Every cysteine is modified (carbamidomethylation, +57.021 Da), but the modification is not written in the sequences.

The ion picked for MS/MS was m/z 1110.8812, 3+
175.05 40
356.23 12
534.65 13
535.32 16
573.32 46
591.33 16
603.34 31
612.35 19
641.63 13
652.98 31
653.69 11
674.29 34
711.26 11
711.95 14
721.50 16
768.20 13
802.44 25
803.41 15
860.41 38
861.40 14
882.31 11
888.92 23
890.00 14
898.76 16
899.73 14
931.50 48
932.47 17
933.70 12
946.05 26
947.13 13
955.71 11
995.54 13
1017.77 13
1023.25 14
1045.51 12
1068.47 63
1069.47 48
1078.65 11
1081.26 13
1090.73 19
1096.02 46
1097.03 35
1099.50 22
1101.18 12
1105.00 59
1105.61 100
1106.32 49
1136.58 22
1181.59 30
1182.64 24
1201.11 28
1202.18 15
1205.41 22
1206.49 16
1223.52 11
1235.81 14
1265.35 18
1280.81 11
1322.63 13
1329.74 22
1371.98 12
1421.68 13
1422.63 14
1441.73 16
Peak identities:
175.05: y1
573.32: y5
591.33: y10^2+
612.35: b10^2+
674.29: y6
711.26: b12^2+
768.20: b13^2+
802.44: y7
803.41: y7 M+1
860.41: b7
861.40: b7 M+1
898.76: y15^2+
931.50: y8
932.47: y8 M+1
946.05: b16^2+
955.71: y16^2+
1023.25: b8
1068.47: y9
1069.47: y9 M+1
1105.00: p-H2O^3+
1136.58: b9
1181.59: y10
1182.64: y10 M+1
1205.41: b10-H2O
1206.49: b10-H2O M+1
1223.52: b10
1265.35: b21^2+
1280.81: y11
1322.63: b11
1421.68: b12
1422.63: y12-H2O
Best match: RMPCAEDYLSVVLNQ[+0.9840]LCVLHEKTPVSDR
Match confidence: weak, 55%
Alternative assignments: RMPCAEDYLSVVLN[+0.9840]QLCVLHEKTPVSDR - very weak, 35%
Organism: Homo sapiens
Measured neutral mass: 3329.622 Da

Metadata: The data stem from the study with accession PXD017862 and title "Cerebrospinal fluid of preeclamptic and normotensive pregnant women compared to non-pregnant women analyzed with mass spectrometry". Sampled organism(s): Homo sapiens. Sample conditions: material: cerebrospinal fluid; clinical group: non-pregnant. enzyme=trypsin. Instrument and fragmentation method: Orbitrap Fusion Lumos, HCD. Fragment masses are of low resolution, good to about 0.5 m/z.